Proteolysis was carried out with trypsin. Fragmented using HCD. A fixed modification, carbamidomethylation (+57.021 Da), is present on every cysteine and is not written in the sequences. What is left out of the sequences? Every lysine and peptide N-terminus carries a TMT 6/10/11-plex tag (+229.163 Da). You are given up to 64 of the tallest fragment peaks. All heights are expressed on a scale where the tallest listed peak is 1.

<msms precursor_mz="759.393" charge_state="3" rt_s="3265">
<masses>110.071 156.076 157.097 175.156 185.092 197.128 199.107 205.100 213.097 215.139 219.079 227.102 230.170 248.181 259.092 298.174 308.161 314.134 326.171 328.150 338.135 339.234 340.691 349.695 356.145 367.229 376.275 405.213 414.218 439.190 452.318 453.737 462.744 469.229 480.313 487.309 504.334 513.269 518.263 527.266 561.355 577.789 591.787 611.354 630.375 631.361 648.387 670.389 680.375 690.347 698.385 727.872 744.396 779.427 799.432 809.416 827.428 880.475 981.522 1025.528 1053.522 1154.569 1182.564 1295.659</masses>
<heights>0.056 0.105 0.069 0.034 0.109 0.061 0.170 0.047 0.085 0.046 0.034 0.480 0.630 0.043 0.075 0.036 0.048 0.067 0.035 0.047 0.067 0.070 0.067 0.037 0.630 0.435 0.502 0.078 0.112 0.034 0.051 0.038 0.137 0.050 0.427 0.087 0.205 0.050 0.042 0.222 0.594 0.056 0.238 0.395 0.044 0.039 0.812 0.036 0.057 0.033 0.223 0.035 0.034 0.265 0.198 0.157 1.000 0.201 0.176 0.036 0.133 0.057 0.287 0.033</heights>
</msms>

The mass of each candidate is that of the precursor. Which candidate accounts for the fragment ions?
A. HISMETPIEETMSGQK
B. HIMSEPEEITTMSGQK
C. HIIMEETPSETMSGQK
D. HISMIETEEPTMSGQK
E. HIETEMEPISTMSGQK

(B)
Tally of matched b and y ions: 14 for A, 20 for B, 8 for C, 10 for D and 8 for E.

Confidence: 99%
Peak identities: 110.071 = imm(H), 197.128 = internal IT-H2O, 199.107 = internal EP-CO, 215.139 = internal IT, 219.079 = internal MS, 227.102 = internal EP, 230.170 = cleaved tag, 259.092 = internal EE, 314.134 = internal SEP, 338.135 = internal EPE-H2O, 339.234 = a1+, 340.691 = b4-H2O++, 349.695 = b4++, 356.145 = internal EPE, 367.229 = b1+, 376.275 = y1+, 405.213 = b5-H2O++, 414.218 = b5++, 452.318 = a2+, 453.737 = b6-H2O++, 462.744 = b6++, 469.229 = internal PEEI, 480.313 = b2+, 487.309 = y2-NH3+, 504.334 = y2+, 518.263 = b7-H2O++, 527.266 = b7++, 561.355 = y3+, 591.787 = b8++, 611.354 = b3+, 630.375 = y4-H2O+, 631.361 = y4-NH3+, 648.387 = y4+, 670.389 = a4+, 680.375 = b4-H2O+, 698.385 = b4+, 779.427 = y5+, 799.432 = a5+, 809.416 = b5-H2O+, 827.428 = b5+, 880.475 = y6+, 981.522 = y7+, 1025.528 = a7+, 1053.522 = b7+, 1154.569 = a8+, 1182.564 = b8+, 1295.659 = b9+